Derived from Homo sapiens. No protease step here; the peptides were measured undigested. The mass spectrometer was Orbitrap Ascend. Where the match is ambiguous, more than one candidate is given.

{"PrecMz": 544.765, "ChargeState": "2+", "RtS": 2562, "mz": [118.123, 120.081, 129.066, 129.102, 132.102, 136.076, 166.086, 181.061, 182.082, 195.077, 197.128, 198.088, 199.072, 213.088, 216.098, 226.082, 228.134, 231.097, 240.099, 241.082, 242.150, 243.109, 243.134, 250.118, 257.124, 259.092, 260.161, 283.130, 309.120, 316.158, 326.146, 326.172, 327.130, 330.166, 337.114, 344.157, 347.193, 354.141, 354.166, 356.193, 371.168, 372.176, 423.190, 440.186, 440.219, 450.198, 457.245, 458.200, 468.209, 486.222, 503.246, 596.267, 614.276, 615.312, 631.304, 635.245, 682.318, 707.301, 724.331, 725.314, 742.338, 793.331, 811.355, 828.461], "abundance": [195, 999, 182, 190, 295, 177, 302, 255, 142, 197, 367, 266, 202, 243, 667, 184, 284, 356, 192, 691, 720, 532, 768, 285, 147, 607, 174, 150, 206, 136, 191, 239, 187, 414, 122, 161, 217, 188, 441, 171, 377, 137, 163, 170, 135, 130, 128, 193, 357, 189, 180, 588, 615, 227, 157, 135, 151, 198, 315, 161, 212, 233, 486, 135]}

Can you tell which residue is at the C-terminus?
Leucine or isoleucine, i.e. L/I.

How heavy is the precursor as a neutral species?
The m/z less the proton mass (1.00728), all multiplied by 2, is 1087.515 Da.

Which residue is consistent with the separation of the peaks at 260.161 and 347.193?
Peak-to-peak difference 87.032; matches serine (S), residue mass 87.032.

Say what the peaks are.
m/z 132.102: y1
m/z 260.161: y2
m/z 347.193: y3
m/z 259.092: b2
m/z 372.176: b3
m/z 486.222: b4
m/z 614.276: b5
m/z 742.338: b6
m/z 242.150: y2-18
m/z 243.134: y2-17
m/z 330.166: y3-17
m/z 457.245: y4-18
m/z 241.082: b2-18
m/z 354.166: b3-18
m/z 468.209: b4-18
m/z 596.267: b5-18
m/z 724.331: b6-18
m/z 725.314: b6-17
m/z 811.355: b7-18
m/z 231.097: a2
m/z 326.146: internal-QQS-18
m/z 344.157: internal-QQS
m/z 356.193: internal-INQ
m/z 371.168: internal-NQQ
m/z 458.200: internal-NQQS

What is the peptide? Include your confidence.
- EEINQQSQL | secure, 99%

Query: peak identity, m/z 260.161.
The ion at m/z 260.161 is y2, corresponding to the last 2 residues (QL), charge 1+.

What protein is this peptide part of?
Kinesin-1 heavy chain (KIF5B, P33176), residues 437 to 445.

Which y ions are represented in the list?
y1, y2 and y3.